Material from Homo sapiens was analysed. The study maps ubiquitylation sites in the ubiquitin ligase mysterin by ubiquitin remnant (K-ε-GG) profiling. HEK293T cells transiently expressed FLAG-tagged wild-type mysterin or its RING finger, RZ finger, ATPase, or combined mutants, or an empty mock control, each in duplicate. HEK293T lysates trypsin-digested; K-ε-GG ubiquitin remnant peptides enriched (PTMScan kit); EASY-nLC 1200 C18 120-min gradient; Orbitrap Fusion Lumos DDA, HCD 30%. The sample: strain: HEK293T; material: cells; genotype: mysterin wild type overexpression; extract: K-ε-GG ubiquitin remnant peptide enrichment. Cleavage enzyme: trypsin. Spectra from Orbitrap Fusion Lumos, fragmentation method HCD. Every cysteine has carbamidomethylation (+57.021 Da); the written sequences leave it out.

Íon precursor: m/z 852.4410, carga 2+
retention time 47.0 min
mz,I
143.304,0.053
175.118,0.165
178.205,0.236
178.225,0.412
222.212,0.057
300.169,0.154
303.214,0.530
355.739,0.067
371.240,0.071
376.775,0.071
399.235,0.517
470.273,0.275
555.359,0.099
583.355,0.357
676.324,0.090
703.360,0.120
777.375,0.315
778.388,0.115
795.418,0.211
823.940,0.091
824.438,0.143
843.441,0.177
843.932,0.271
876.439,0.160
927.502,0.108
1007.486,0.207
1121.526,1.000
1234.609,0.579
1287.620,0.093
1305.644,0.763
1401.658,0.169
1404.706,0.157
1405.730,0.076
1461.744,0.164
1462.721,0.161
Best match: K[+114.0429]GVAINMVTEEDKR
Probability: 99%
Modifications: a diglycine remnant of ubiquitin on K1
Formula: C70H122N22O25S
Calculated mass: 1702.8672 Da
Precursor error: +0.1 ppm
Intensity explained: 78%
Bond coverage: 11 of 13
Source protein: Eukaryotic initiation factor 4A-I (EIF4A1, P60842)
Position in protein: 369-382
Neutral mass: 1702.867 Da
Interpreted peaks: 175.118 is y1, 300.169 is b2, 303.214 is y2, 371.240 is a3, 399.235 is b3, 470.273 is b4, 555.359 is a5, 583.355 is b5, 676.324 is y5, 777.375 is y6, 843.441 is p-H2O(2+), 843.932 is p-NH3(2+), 876.439 is y7, 927.502 is b8, 1007.486 is y8, 1121.526 is y9, 1234.609 is y10, 1287.620 is y11-H2O, 1305.644 is y11, 1401.658 is b12, 1404.706 is y12, 1461.744 is y13